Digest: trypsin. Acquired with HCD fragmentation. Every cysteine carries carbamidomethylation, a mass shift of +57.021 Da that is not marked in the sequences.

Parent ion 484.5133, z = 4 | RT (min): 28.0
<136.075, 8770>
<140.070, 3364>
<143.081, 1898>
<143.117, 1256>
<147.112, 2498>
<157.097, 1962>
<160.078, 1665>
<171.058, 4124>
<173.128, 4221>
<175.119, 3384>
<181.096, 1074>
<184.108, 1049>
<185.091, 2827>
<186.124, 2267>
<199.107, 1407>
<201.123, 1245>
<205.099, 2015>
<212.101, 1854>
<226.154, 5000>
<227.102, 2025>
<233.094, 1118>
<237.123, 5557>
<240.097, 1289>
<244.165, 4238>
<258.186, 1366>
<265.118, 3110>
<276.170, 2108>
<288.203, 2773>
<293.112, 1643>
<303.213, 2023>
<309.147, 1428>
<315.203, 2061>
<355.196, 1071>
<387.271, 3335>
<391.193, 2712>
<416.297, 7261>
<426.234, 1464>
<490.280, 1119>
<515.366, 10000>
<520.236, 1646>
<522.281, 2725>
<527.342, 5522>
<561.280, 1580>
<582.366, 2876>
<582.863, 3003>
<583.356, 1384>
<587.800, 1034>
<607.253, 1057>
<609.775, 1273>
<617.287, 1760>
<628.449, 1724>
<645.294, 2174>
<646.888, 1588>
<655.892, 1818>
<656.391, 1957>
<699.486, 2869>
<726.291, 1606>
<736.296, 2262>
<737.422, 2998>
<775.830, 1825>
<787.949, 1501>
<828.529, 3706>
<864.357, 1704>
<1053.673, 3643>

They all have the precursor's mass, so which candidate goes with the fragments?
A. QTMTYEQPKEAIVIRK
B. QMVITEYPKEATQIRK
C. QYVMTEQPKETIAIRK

A
The number of matched b and y ions is 13 for A, 3 for B and 4 for C.

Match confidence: 0.99
Labelled peaks: 147.112: y1 | 303.213: y2 | 416.297: y3 | 515.366: y4 | 258.186: y4++ | 628.449: y5 | 699.486: y6 | 828.529: y7 | 1053.673: y9 | 527.342: y9++ | 655.892: y11++ | 737.422: y12++ | 787.949: y13++ | 582.366: y10-H2O++ | 582.863: y10-NH3++ | 646.888: y11-H2O++ | 212.101: b2-H2O | 607.253: b5-H2O | 736.296: b6-H2O | 864.357: b7-H2O | 609.775: b10-H2O++ | 645.294: b11-H2O++ | 205.099: internal-TM-CO | 226.154: internal-PK | 233.094: internal-TM | 237.123: internal-TY-CO | 265.118: internal-TY | 293.112: internal-YE | 355.196: internal-PKE | 426.234: internal-PKEA | 136.075: Y immonium | 656.391: y11++ iso1